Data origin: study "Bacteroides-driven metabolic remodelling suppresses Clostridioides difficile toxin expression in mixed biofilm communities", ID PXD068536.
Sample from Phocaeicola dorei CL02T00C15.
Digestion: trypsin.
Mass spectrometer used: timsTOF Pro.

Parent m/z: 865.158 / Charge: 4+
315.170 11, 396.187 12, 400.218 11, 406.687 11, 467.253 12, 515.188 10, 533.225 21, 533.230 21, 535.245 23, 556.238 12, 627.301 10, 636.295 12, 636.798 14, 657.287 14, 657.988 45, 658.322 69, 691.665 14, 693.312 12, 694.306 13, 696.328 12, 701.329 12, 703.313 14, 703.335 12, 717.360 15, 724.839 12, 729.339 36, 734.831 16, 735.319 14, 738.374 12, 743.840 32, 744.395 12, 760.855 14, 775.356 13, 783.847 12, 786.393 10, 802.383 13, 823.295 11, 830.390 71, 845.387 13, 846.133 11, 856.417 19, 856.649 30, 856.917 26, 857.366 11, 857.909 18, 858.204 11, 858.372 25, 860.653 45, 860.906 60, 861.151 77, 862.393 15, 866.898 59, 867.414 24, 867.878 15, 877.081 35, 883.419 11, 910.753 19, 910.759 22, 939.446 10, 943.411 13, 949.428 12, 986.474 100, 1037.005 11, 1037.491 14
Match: KSDSDPVTPENTNTPYGESPVSQAEGAYFNKK
Confidence in the match: uncertain, 60%
Also possible: other [uncertain, 40%]
Annotation:
315.170 11 (unassigned), 396.187 12 (unassigned), 400.218 11 (unassigned), 406.687 11 (b8-H2O++), 467.253 12 (unassigned), 515.188 10 (unassigned), 533.225 21 (b5), 533.230 21 (unassigned), 535.245 23 (unassigned), 556.238 12 (internal PENTN), 627.301 10 (unassigned), 636.295 12 (b12++), 636.798 14 (b12++ iso1), 657.287 14 (internal PENTNT), 657.988 45 (y18+++), 658.322 69 (y18+++ iso1), 691.665 14 (y19+++), 693.312 12 (b13++), 694.306 13 (unassigned), 696.328 12 (unassigned), 701.329 12 (unassigned), 703.313 14 (unassigned), 703.335 12 (unassigned), 717.360 15 (unassigned), 724.839 12 (unassigned), 729.339 36 (b7), 734.831 16 (b14-H2O++), 735.319 14 (b14-NH3++), 738.374 12 (unassigned), 743.840 32 (b14++), 744.395 12 (unassigned), 760.855 14 (unassigned), 775.356 13 (unassigned), 783.847 12 (b15-NH3++), 786.393 10 (unassigned), 802.383 13 (unassigned), 823.295 11 (unassigned), 830.390 71 (b8), 845.387 13 (unassigned), 846.133 11 (unassigned), 856.417 19 (y16++), 856.649 30 (unassigned), 856.917 26 (y16++ iso1), 857.366 11 (unassigned), 857.909 18 (unassigned), 858.204 11 (unassigned), 858.372 25 (unassigned), 860.653 45 (precursor-H2O++++), 860.906 60 (precursor-NH3++++), 861.151 77 (precursor-NH3++++ iso1), 862.393 15 (unassigned), 866.898 59 (unassigned), 867.414 24 (unassigned), 867.878 15 (unassigned), 877.081 35 (unassigned), 883.419 11 (unassigned), 910.753 19 (unassigned), 910.759 22 (unassigned), 939.446 10 (y8-NH3), 943.411 13 (unassigned), 949.428 12 (unassigned), 986.474 100 (y18++), 1037.005 11 (y19++), 1037.491 14 (unassigned)